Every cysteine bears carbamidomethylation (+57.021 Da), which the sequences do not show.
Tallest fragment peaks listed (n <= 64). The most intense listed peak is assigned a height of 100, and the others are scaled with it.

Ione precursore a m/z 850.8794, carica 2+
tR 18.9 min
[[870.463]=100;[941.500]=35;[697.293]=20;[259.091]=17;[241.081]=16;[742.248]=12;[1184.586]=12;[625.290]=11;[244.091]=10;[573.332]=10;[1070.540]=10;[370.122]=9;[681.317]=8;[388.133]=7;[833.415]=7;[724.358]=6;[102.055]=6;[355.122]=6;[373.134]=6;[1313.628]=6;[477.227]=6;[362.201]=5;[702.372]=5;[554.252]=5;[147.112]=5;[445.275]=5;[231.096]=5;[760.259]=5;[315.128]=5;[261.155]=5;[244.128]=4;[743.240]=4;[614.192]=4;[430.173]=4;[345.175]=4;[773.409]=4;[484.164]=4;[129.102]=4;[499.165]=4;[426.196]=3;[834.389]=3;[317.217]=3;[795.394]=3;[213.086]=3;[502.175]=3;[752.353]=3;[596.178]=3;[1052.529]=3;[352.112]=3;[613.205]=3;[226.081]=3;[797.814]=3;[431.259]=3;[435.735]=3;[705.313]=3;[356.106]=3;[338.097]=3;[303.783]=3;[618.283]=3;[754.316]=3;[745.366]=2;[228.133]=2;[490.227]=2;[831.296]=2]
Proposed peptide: EEEENEAPAEGAQAVK
P(correct): 99%
Modified residues: none; Molecular formula: C69H109N19O31; Bond coverage: 12 of 15; Precursor neutral mass: 1699.744 Da; Specificity: one end was not made by the enzyme
Explained peaks: 102.055 is a1, 129.102 is y1-H2O, 147.112 is y1, 226.081 is EN-H2O internal, 231.096 is a2, 241.081 is b2-H2O, 244.091 is EN internal, 259.091 is b2, 315.128 is NEA internal, 317.217 is y3, 355.122 is EEN-H2O internal, 370.122 is b3-H2O, 373.134 is EEN internal, 388.133 is b3, 426.196 is PAEGA internal, 435.735 is y9 2+, 445.275 is y4, 499.165 is b4-H2O, 502.175 is EEEN internal, 554.252 is PAEGAQ internal, 573.332 is y6, 613.205 is b5-H2O, 614.192 is b5-NH3, 702.372 is y7, 742.248 is b6-H2O, 760.259 is b6, 773.409 is y8, 831.296 is b7, 870.463 is y9, 941.500 is y10, 1052.529 is y11-H2O, 1070.540 is y11, 1184.586 is y12, 1313.628 is y13

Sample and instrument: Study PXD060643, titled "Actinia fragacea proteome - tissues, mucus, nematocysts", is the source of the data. The sample was prepared from Actinia fragacea. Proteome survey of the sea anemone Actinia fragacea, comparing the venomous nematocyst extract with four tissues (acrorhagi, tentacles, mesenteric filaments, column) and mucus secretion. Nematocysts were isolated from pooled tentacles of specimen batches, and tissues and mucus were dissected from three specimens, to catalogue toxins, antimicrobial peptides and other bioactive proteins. Experimental condition: extract: SDT buffer protein extract, trypsin digest. Proteins were subjected to digestion with trypsin. MS2 spectra: HCD, acquired on Q Exactive HF.